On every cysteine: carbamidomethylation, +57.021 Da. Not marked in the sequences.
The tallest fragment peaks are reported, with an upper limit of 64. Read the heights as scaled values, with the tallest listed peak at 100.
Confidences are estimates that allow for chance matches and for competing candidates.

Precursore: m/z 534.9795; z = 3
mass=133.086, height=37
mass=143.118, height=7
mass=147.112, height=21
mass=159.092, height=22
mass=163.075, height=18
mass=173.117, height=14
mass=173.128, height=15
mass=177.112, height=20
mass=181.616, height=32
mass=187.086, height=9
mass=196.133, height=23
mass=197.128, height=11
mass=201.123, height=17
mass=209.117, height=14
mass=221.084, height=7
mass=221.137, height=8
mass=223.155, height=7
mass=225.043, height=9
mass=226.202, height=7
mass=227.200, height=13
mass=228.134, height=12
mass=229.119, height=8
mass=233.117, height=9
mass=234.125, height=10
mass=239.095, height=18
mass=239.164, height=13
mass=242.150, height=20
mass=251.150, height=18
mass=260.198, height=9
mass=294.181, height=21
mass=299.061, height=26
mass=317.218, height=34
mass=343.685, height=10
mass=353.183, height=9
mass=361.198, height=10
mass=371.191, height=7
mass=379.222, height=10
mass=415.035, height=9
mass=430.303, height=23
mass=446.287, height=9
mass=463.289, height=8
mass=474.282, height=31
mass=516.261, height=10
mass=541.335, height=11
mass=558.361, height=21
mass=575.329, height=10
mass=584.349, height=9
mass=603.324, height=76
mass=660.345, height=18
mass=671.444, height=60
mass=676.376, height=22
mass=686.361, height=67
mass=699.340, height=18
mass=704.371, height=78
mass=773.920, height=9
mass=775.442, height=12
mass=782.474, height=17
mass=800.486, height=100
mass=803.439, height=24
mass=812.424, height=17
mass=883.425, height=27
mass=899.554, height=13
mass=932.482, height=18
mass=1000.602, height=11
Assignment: RGFLETVELQIGLK (99%)
PTMs: none
Molecular formula: C73H123N19O21
Mass error: +1.6 ppm
Matched intensity: 59%
Protein: Large ribosomal subunit protein uL1 (RpL10Ab, Q9VTP4)
Precursor neutral mass: 1601.917 Da
Ions assigned:
800.486 → y7
704.371 → b6
603.324 → b5
686.361 → b6-H2O
671.444 → y6
317.218 → y3
474.282 → b4
803.439 → b7
430.303 → y4
676.376 → a6
147.112 → y1
558.361 → y5
242.150 → internal-LQ
932.482 → b8
782.474 → y7-H2O
201.123 → internal-TV
173.128 → internal-TV-CO
899.554 → y8
775.442 → a7
1000.602 → y9
541.335 → y5-NH3
361.198 → b3
575.329 → a5
343.685 → b6-H2O++
353.183 → internal-ELQ-H2O
260.198 → y2
446.287 → a4
229.119 → internal-VE
371.191 → internal-ELQ

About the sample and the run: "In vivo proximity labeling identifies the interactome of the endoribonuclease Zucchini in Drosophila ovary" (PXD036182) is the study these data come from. Sample source (organism): Drosophila melanogaster. Conditions of this sample: material: ovary; extract: streptavidin-enriched biotinylated peptides. Proteolytic enzyme: trypsin. Tandem mass spectra were obtained on Orbitrap Eclipse by means of HCD fragmentation.